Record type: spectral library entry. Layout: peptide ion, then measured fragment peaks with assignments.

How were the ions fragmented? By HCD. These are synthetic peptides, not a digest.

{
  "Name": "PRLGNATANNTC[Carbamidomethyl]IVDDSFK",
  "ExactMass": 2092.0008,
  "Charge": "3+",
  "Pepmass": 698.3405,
  "Mz": [110.07, 120.08, 129.10, 130.09, 133.04, 136.08, 147.11, 207.11, 229.09, 246.13, 254.16, 262.09, 274.12, 291.18, 294.18, 300.08, 318.09, 330.13, 346.70, 381.21, 496.24, 538.31, 547.28, 581.35, 609.35, 611.27, 666.37, 682.40, 692.39, 710.33, 753.44, 781.43, 798.47, 823.42, 867.48, 895.47, 983.45, 1009.52, 1010.51, 1084.50],
  "y": [12.2, 38.0, 53.1, 23.1, 17.6, 15.2, 43.6, 11.8, 13.5, 38.5, 25.6, 12.9, 20.4, 15.7, 40.0, 12.3, 15.6, 13.5, 27.2, 58.1, 57.9, 45.6, 13.4, 41.0, 53.7, 75.6, 18.3, 21.9, 41.2, 100.0, 49.1, 46.8, 14.7, 56.2, 13.2, 54.8, 36.5, 21.4, 13.2, 17.0],
  "assignment": ["", "Imm-F", "y1-H2O", "y1-NH3", "Imm-C(cam)", "", "y1", "", "internal NN", "internal C[Carbamidomethyl]I-CO", "b2", "internal TC[Carbamidomethyl]", "internal C[Carbamidomethyl]I", "", "y2", "internal DDS-H2O", "internal DDS", "", "b7-H2O^2", "y3", "y4", "b5", "b11-NH3^2", "a6", "b6", "y5", "", "", "b7-H2O", "", "a8", "b8", "", "y7", "a9", "b9", "y8", "b10", "", "y9"]
}
Match probability: 0.99

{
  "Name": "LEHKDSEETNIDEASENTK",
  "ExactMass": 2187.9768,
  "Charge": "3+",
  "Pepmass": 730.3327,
  "Mz": [110.07, 129.10, 147.11, 199.07, 200.14, 215.14, 216.10, 217.08, 243.13, 245.08, 248.16, 266.16, 270.11, 316.11, 331.12, 345.18, 362.20, 380.19, 381.19, 385.13, 473.24, 491.25, 508.29, 526.24, 561.25, 578.28, 623.32, 649.32, 726.30, 760.35, 778.36, 839.38, 875.37, 876.36, 893.38, 941.40, 968.43, 1006.46, 1069.48, 1183.52],
  "y": [42.3, 25.2, 18.0, 16.7, 19.8, 36.7, 35.3, 31.8, 14.2, 30.7, 35.5, 22.0, 12.3, 19.2, 11.7, 24.5, 58.2, 36.2, 13.0, 12.7, 13.9, 19.7, 14.1, 15.6, 15.3, 64.3, 13.8, 57.4, 17.9, 20.1, 43.7, 15.2, 15.5, 14.3, 100.0, 14.2, 15.3, 18.6, 12.4, 16.3],
  "assignment": ["Imm-H", "y1-H2O", "y1", "internal SE-H2O", "", "a2", "internal TN", "internal SE", "b2", "internal DE", "y2", "internal HK", "", "internal DEA", "internal SEN", "y3-NH3", "y3", "b3", "internal HKD", "", "y4-H2O", "y4", "b4", "b9-H2O^2", "y5-NH3", "y5", "b5", "y6", "", "y7-H2O", "y7", "b7", "y8-H2O", "y8-NH3", "y8", "", "b8", "y9", "b9", "b10"]
}
Match probability: 0.99

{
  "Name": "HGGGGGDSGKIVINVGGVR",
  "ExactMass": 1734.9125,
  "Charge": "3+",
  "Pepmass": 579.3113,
  "Mz": [110.07, 120.08, 129.10, 136.08, 147.11, 173.13, 175.12, 191.12, 195.09, 226.16, 276.17, 453.22, 462.22, 494.23, 507.78, 511.76, 538.20, 557.29, 567.29, 570.31, 572.96, 573.31, 574.78, 575.03, 599.87, 601.34, 682.25, 690.34, 714.43, 739.40, 767.38, 767.89, 771.43, 771.92, 789.42, 799.93, 810.34, 813.49, 882.46, 926.58],
  "y": [18.4, 20.0, 41.7, 17.9, 9.7, 9.0, 10.7, 8.9, 9.2, 12.7, 30.4, 12.1, 34.0, 14.3, 61.0, 20.6, 20.5, 9.4, 8.9, 100.0, 12.2, 18.8, 19.2, 15.3, 22.7, 21.7, 19.8, 23.1, 33.0, 13.7, 9.2, 10.0, 9.6, 9.9, 17.1, 30.6, 13.5, 48.0, 11.0, 23.9],
  "assignment": ["Imm-H", "", "", "", "", "", "y1", "", "b2", "", "", "b11-H2O^2", "b11^2", "", "", "b12^2", "b7", "", "", "", "", "p-H2O^3", "", "", "y12^2", "y6", "b9", "", "y7", "", "", "", "y17^2", "", "", "y18^2", "", "y8", "", "y9"]
}
Match probability: 0.99

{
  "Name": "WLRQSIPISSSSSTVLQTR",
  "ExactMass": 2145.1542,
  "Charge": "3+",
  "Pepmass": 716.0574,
  "Mz": [120.08, 129.10, 136.08, 183.15, 201.12, 211.14, 298.18, 300.15, 378.73, 384.71, 404.22, 413.24, 427.26, 432.25, 441.25, 483.79, 517.31, 611.38, 616.38, 619.35, 663.86, 671.36, 681.86, 707.36, 707.84, 710.02, 756.45, 784.45, 804.46, 816.39, 835.41, 891.49, 906.45, 916.45, 978.52, 994.59, 1019.54, 1065.56, 1116.57, 1152.58],
  "y": [10.2, 13.0, 10.2, 22.9, 10.1, 15.4, 12.5, 12.8, 11.7, 10.0, 19.1, 10.9, 11.3, 12.6, 39.2, 8.6, 39.3, 9.4, 22.1, 9.4, 8.8, 11.0, 26.9, 22.2, 8.8, 12.0, 19.2, 100.0, 36.8, 20.0, 18.1, 42.5, 33.5, 11.1, 22.3, 22.7, 21.6, 21.7, 8.7, 41.4],
  "assignment": ["", "", "", "internal IP-CO", "internal SI", "internal IP", "internal SIP", "", "", "", "y3", "", "", "b7-H2O^2", "b7^2", "", "y4", "", "y5", "", "", "b5", "y13^2", "", "", "", "a6", "b6", "y7", "", "", "y8", "", "", "y9", "b8", "", "y10", "", "y11"]
}
Match probability: 0.99